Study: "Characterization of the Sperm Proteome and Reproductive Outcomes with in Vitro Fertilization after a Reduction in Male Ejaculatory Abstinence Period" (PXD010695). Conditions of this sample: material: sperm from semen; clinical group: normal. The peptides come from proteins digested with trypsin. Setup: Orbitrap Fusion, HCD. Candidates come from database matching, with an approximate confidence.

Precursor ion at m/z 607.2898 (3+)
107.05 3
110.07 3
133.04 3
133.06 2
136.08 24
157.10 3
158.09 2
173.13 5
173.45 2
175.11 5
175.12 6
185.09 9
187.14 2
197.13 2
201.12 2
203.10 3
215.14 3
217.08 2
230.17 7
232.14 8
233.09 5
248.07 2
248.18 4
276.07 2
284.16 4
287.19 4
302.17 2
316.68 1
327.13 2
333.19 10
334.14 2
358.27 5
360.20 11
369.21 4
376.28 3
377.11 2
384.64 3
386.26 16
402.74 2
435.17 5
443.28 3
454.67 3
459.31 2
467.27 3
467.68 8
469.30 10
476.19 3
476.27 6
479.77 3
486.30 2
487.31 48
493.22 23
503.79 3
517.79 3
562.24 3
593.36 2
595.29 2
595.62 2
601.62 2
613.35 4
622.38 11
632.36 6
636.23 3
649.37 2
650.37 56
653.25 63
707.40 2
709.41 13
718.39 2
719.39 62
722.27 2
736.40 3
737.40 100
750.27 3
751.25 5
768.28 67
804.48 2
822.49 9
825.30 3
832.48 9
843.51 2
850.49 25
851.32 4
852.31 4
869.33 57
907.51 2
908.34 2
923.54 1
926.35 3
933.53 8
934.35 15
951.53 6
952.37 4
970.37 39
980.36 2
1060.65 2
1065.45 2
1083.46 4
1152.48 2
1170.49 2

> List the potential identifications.
1. [TMT6plex]-GVTYSLTTN[Deamidated]C[Carbamidomethyl]C[Carbamidomethyl]TGR (prob. 99%)

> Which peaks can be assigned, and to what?
133.04 C(cam) immonium
136.08 Y immonium
158.09 y1-NH3
173.13 VT-CO internal
175.11 TT-CO internal
175.12 y1
185.09 TT-H2O internal
187.14 LT-CO internal
197.13 LT-H2O internal
201.12 VT internal
203.10 TT internal
215.14 LT internal
217.08 TN[Deamidated] internal
230.17 tag ion
232.14 y2
248.07 N[Deamidated]C[Carbamidomethyl]-CO internal
276.07 N[Deamidated]C[Carbamidomethyl] internal
284.16 SLT-H2O internal
287.19 b1
302.17 SLT internal
327.13 y5++
333.19 y3
358.27 a2
377.11 TN[Deamidated]C[Carbamidomethyl] internal
384.64 y6++
386.26 b2
435.17 y7++
459.31 a3
469.30 b3-H2O
476.19 y4-NH3
487.31 b3
493.22 y4
601.62 parent-NH3+++
622.38 a4
632.36 b4-H2O
636.23 y5-NH3
650.37 b4
653.25 y5
709.41 a5
719.39 b5-H2O
737.40 b5
750.27 y6-H2O
751.25 y6-NH3
768.28 y6
822.49 a6
832.48 b6-H2O
850.49 b6
851.32 y7-H2O
852.31 y7-NH3
869.33 y7
923.54 a7
933.53 b7-H2O
951.53 b7
952.37 y8-H2O
970.37 y8
1065.45 y9-H2O
1083.46 y9
1152.48 y10-H2O
1170.49 y10

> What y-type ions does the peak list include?
y1, y2, y3, y4, y5, y6, y7, y8, y9 and y10.